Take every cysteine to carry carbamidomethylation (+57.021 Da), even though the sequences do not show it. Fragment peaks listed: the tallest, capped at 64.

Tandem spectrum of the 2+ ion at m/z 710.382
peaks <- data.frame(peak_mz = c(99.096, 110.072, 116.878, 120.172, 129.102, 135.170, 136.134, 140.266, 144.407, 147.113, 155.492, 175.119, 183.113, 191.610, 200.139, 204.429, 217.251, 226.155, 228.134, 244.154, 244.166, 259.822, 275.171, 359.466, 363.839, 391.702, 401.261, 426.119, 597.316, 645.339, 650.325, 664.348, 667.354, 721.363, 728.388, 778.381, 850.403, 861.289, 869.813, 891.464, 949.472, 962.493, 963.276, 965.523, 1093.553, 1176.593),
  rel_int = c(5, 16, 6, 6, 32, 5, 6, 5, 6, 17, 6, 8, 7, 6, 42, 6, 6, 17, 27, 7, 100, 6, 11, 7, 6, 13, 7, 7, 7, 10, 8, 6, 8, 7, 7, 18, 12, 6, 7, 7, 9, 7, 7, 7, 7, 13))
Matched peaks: y1 +K at 147.113, y2 +P at 244.166, y10 at 1093.553, b2 +NI at 228.134, b6 at 650.325, b7 +Q at 778.381, b8 +I at 891.464, b9 +A at 962.493, b11 +VD at 1176.593, y1-H2O at 129.102, y2-H2O at 226.155, a2 at 200.139, imm(H) at 110.072
Peptide: NIVEGHQIAVDPK (secure)
PTMs: none; Chemical formula: C62H102N18O20; Monoisotopic mass: 1418.7518 Da; Bonds covered: 8 of 12; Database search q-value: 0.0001; Species: Sparus aurata; Order taken from the database: N1-I2, E4-H6, V10-D11

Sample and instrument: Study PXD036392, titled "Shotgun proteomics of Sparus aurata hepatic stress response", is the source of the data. The sample comes from Sparus aurata. The sample: material: liver; trial: overcrowding; time: 54 days. Proteins were subjected to digestion with trypsin. MS/MS acquired on Q Exactive.